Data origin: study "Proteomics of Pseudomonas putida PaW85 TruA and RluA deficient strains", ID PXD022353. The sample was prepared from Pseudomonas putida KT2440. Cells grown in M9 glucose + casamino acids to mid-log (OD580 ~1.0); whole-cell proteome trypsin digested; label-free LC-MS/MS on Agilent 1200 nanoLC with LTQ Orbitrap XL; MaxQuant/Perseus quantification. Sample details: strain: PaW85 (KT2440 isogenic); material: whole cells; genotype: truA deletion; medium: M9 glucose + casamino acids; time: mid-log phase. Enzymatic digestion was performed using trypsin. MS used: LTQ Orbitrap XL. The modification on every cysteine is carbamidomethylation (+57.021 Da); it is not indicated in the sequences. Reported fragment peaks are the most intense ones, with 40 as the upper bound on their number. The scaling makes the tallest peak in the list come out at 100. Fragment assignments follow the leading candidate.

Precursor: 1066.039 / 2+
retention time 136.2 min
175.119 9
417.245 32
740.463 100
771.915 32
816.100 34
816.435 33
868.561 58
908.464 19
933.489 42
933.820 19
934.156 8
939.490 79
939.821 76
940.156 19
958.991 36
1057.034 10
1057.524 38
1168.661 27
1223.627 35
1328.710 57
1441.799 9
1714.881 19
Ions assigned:
175.12	y1
417.25	y3
740.46	y6
771.92	y13++
868.56	y7
908.46	y16++
958.99	y17++
1057.03	prec-H2O++
1057.52	prec-NH3++
1168.66	y10
1328.71	y11
1441.80	y12
1714.88	y15
Putative peptide: DVTTGDTLCNADKPIILER
Assignment confidence: secure, 99%
Matched intensity: 56%; Cleavages seen: 11 of 18; Protein match: Elongation factor G 1 (fusA, Q88QN8); Position in protein: 399-417; Species: Pseudomonas putida; Observed mass: 2130.063 Da